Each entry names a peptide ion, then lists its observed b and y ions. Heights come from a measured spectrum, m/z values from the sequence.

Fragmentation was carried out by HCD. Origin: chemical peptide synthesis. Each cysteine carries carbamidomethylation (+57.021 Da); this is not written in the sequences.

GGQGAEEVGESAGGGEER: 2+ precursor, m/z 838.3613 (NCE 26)
-----
115.050 / 1 [b2]
175.119 / 3 [y1]
243.109 / 5 [b3]
300.130 / 5 [b4]
304.162 / 5 [y2]
371.167 / 10 [b5]
433.204 / 1 [y3]
490.226 / 4 [y4]
500.210 / 9 [b6]
547.247 / 7 [y5]
588.760 / 1 [y12(2+)]
604.269 / 25 [y6]
629.253 / 14 [b7]
653.281 / 1 [y13(2+)]
675.306 / 14 [y7]
688.800 / 1 [y14(2+)]
717.311 / 4 [y15(2+)]
728.321 / 30 [b8]
762.338 / 30 [y8]
781.340 / 9 [y16(2+)]
785.342 / 6 [b9]
809.851 / 2 [y17(2+)]
891.380 / 13 [y9]
914.385 / 10 [b10]
948.402 / 100 [y10]
1001.417 / 4 [b11]
1047.470 / 31 [y11]
1072.454 / 5 [b12]
1129.476 / 3 [b13]
1176.513 / 24 [y12]
1186.497 / 1 [b14]
1243.519 / 1 [b15]
1305.555 / 20 [y13]
1372.561 / 1 [b16]
1376.592 / 4 [y14]
1433.614 / 8 [y15]
1501.604 / 1 [b17]
-----

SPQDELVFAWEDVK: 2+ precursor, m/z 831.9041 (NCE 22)
-----
147.113 / 12 [y1]
185.092 / 12 [b2]
246.181 / 19 [y2]
313.151 / 7 [b3]
361.208 / 11 [y3]
428.178 / 20 [b4]
490.251 / 23 [y4]
557.220 / 31 [b5]
670.304 / 43 [b6]
676.330 / 38 [y5]
739.862 / 25 [y12(2+)]
747.367 / 43 [y6]
769.373 / 58 [b7]
788.388 / 37 [y13(2+)]
894.436 / 100 [y7]
916.441 / 19 [b8]
987.478 / 22 [b9]
993.504 / 57 [y8]
1106.588 / 30 [y9]
1173.557 / 10 [b10]
1235.631 / 15 [y10]
1302.600 / 5 [b11]
1350.658 / 27 [y11]
1417.627 / 9 [b12]
1478.716 / 13 [y12]
1516.695 / 6 [b13]
-----

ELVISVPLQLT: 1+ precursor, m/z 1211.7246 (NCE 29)
-----
120.066 / 2 [y1]
233.150 / 1 [y2]
243.134 / 13 [b2]
342.202 / 31 [b3]
361.208 / 13 [y3]
455.286 / 9 [b4]
474.292 / 2 [y4]
542.318 / 8 [b5]
571.345 / 100 [y5]
641.387 / 4 [b6]
670.413 / 6 [y6]
738.440 / 1 [b7]
757.445 / 1 [y7]
851.524 / 1 [b8]
870.529 / 1 [y8]
969.598 / 1 [y9]
979.582 / 1 [b9]
1092.666 / 1 [b10]
-----

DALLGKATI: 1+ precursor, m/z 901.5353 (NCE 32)
-----
187.071 / 20 [b2]
233.150 / 2 [y2]
300.155 / 100 [b3]
304.187 / 1 [y3]
413.239 / 24 [b4]
432.282 / 19 [y4]
470.261 / 16 [b5]
489.303 / 30 [y5]
598.356 / 8 [b6]
602.387 / 12 [y6]
669.393 / 57 [b7]
715.471 / 4 [y7]
770.441 / 17 [b8]
786.508 / 3 [y8]
-----

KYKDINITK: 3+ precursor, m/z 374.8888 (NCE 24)
-----
147.113 / 26 [y1]
181.126 / 2 [y3(2+)]
238.147 / 1 [y4(2+)]
248.160 / 30 [y2]
268.147 / 3 [b4(2+)]
292.166 / 11 [b2]
294.689 / 5 [y5(2+)]
324.689 / 5 [b5(2+)]
361.245 / 30 [y3]
381.711 / 4 [b6(2+)]
416.250 / 22 [y7(2+)]
420.261 / 2 [b3]
438.253 / 7 [b7(2+)]
475.287 / 31 [y4]
488.777 / 13 [b8(2+)]
497.782 / 100 [y8(2+)]
535.287 / 5 [b4]
588.372 / 7 [y5]
648.372 / 4 [b5]
703.398 / 24 [y6]
762.414 / 5 [b6]
831.493 / 4 [y7]
875.499 / 1 [b7]
-----

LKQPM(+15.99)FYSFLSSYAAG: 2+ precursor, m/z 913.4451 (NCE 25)
-----
218.114 / 11 [y3]
242.186 / 19 [b2]
370.245 / 18 [b3]
679.844 / 14 [b11(2+)]
723.360 / 15 [b12(2+)]
804.892 / 40 [b13(2+)]
840.411 / 100 [b14(2+)]
875.929 / 74 [b15(2+)]
902.425 / 13 [y9]
924.465 / 35 [b7]
1158.565 / 31 [b9]
1271.649 / 65 [b10]
1445.713 / 16 [b12]
-----

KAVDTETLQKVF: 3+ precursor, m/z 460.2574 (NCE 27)
-----
166.086 / 100 [y1]
200.139 / 3 [b2]
265.155 / 5 [y2]
299.208 / 12 [b3]
317.700 / 12 [y5(2+)]
368.224 / 10 [y6(2+)]
373.190 / 8 [b7(2+)]
393.250 / 25 [y3]
414.235 / 21 [b4]
515.282 / 41 [b5]
521.308 / 58 [y4]
557.809 / 2 [b10(2+)]
590.316 / 3 [y10(2+)]
607.343 / 26 [b11(2+)]
634.392 / 29 [y5]
644.325 / 60 [b6]
735.440 / 29 [y6]
745.373 / 49 [b7]
858.457 / 13 [b8]
986.515 / 26 [b9]
1114.610 / 3 [b10]
-----

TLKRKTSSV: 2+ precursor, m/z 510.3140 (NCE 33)
-----
118.086 / 19 [y1]
205.118 / 40 [y2]
215.139 / 23 [b2]
364.742 / 13 [b6(2+)]
403.248 / 48 [y7(2+)]
408.259 / 27 [b7(2+)]
451.775 / 74 [b8(2+)]
459.790 / 33 [y8(2+)]
521.293 / 15 [y5]
627.430 / 26 [b5]
677.394 / 19 [y6]
805.489 / 100 [y7]
815.510 / 14 [b7]
-----